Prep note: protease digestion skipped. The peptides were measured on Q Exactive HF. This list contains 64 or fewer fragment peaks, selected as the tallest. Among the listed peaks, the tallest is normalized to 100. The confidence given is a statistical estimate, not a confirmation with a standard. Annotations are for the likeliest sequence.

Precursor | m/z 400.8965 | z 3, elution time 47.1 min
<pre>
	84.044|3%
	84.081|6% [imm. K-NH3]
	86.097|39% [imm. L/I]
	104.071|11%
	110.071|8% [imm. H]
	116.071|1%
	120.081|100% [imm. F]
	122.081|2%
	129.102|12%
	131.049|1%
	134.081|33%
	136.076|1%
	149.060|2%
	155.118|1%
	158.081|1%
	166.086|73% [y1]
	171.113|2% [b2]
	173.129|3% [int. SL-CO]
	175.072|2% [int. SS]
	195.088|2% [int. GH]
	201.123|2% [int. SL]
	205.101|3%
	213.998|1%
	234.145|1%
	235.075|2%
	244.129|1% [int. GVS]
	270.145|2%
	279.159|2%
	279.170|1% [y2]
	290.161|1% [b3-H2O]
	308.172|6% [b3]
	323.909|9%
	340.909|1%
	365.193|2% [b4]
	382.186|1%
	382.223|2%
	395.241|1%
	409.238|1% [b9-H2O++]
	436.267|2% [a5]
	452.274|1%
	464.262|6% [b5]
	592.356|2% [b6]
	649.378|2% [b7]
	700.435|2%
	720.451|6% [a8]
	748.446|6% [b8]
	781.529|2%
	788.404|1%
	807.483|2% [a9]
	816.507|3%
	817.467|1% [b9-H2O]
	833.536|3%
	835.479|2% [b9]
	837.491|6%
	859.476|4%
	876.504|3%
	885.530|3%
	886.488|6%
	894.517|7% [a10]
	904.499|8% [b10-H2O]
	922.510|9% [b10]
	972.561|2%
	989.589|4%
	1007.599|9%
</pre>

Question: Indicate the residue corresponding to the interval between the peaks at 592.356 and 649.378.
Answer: gap=57.022; residue=glycine (G); residue mass=57.021

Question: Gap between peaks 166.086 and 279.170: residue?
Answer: The difference is 113.084, which corresponds to leucine or isoleucine (L/I), residue mass 113.084.

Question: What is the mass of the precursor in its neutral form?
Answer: From (m/z − 1.00728) × 3 we get 1199.668 Da.

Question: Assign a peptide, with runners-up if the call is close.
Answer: IGHGVKGVSSLF
Match confidence: 99%

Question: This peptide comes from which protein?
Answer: Guanylate-binding protein 6 (GBP6, Q6ZN66, Homo sapiens), residues 615 to 626.